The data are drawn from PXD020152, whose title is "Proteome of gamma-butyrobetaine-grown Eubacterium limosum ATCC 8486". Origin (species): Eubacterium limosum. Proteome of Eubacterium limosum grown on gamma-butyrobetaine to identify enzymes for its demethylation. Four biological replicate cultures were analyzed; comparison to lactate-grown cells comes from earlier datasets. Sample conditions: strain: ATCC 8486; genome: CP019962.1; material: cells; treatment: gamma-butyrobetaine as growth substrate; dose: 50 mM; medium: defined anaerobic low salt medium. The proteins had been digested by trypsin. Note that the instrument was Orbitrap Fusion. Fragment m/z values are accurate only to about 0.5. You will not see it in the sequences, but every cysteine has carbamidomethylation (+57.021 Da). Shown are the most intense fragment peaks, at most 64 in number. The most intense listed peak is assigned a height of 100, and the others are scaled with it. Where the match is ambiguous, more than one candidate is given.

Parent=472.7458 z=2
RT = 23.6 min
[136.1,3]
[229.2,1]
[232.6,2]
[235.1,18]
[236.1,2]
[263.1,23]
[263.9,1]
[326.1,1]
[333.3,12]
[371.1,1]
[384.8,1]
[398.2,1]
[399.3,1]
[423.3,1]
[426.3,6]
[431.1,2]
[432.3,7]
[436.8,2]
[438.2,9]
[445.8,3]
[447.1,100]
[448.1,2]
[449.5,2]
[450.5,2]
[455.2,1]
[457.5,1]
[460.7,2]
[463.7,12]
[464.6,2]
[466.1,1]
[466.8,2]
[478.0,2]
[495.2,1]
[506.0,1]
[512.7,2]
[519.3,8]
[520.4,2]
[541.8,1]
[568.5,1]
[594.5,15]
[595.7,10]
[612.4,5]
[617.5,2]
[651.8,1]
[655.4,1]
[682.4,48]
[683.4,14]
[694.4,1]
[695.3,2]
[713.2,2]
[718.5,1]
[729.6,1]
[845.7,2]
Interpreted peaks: Y immonium (136.1) | a2 (235.1) | b2 (263.1) | y3 (333.3) | b3 (426.3) | y4 (432.3) | prec-18^2 (463.7) | y5 (519.3) | y5+i (520.4) | b5-18 (594.5) | b5 (612.4) | y6 (682.4) | y6+i (683.4)
Suggested sequence: VYYSVTGR (0.99)
PTMs: none | Calculated monoisotopic mass: 943.4763 Da | Protein's organism: Eubacterium limosum | Order not shown by the fragments: V1-Y2, T6-R8